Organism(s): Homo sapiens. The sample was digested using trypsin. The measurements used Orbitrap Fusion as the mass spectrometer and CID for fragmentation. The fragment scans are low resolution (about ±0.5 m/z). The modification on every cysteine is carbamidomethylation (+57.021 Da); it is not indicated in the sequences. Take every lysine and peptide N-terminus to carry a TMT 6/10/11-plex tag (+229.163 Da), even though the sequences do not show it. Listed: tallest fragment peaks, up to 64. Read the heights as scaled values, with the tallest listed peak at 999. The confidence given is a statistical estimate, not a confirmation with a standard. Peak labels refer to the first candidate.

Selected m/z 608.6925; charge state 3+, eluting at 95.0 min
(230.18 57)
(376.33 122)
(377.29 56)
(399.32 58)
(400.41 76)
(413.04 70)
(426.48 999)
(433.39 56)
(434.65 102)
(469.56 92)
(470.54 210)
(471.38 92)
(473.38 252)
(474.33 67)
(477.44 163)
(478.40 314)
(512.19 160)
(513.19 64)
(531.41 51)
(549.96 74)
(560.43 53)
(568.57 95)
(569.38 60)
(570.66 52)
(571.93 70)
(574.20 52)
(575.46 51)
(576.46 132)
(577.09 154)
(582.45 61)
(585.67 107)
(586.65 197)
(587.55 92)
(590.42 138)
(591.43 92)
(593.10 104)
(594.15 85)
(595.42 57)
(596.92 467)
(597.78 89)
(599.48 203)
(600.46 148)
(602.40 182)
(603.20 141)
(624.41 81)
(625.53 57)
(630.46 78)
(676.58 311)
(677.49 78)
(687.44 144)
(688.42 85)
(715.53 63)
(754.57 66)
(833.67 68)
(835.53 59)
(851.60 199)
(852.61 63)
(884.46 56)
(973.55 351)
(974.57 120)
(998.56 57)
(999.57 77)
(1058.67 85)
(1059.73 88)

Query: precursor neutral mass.
Evaluating 3 × (m/z − 1.00728) gives 1823.056 Da.

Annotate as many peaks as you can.
- y1+, 376.33
- b7++, 400.41
- y6++, 426.48
- y2+, 473.38
- y2+ iso1, 474.33
- b9-H2O++, 478.40
- b13++, 676.58
- y5+, 754.57
- y6-H2O+, 833.67
- y6+, 851.60
- y6+ iso1, 852.61
- b9+, 973.55
- b9+ iso1, 974.57

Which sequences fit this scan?
GSPSVAASSPPAIPK
Assignment confidence: near certain
Other possibilities: none

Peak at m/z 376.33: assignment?
m/z: 376.33 | Ion: y1+ | Description: the last residue (K), charge 1+

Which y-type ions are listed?
y1, y2, y5 and y6.

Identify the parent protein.
Zinc finger protein 592 (ZNF592, Q92610), residues 360 to 374.